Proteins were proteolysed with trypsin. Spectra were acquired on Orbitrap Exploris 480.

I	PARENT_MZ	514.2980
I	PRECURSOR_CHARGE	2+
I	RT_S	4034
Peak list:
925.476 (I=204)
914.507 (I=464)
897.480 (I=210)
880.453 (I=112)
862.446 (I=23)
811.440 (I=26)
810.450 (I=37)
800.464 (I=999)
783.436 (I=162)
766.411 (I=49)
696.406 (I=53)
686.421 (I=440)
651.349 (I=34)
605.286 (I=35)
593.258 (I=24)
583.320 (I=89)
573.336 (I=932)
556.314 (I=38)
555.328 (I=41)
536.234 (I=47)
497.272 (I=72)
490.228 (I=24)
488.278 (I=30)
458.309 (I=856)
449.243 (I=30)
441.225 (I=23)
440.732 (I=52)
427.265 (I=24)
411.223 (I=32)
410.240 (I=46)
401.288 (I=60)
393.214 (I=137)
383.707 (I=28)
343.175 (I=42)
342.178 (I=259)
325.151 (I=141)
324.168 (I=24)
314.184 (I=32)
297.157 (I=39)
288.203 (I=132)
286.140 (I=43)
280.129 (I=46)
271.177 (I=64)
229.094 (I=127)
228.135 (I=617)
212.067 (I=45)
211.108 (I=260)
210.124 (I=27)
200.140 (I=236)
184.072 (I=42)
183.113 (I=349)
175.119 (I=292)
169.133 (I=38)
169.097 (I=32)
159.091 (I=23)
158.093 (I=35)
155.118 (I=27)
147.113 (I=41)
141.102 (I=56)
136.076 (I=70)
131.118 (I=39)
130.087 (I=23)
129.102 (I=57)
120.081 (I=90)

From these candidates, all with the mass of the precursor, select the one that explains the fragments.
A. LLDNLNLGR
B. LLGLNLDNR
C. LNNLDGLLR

Candidate C.

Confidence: confident
Assignments:
| m/z | ion |
|---|---|
| 800.464 | y(7) |
| 573.336 | y(5) |
| 458.309 | y(4) |
| 228.135 | b(2) |
| 914.507 | y(8) |
| 686.421 | y(6) |
| 175.119 | y(1) |
| 211.108 | b(2)-NH3 |
| 342.178 | b(3) |
| 200.140 | a(2) |
| 897.480 | y(8)-NH3 |
| 783.436 | y(7)-NH3 |
| 325.151 | b(3)-NH3 |
| 288.203 | y(2) |
| 229.094 | NN internal |
| 271.177 | y(2)-NH3 |
| 401.288 | y(3) |
| 286.140 | LDG internal |
| 555.328 | y(5)-H2O |
| 556.314 | y(5)-NH3 |
| 158.093 | y(1)-NH3 |
| 314.184 | a(3) |
| 449.243 | y(8)-NH3(2+) |
| 210.124 | b(2)-H2O |
| 324.168 | b(3)-H2O |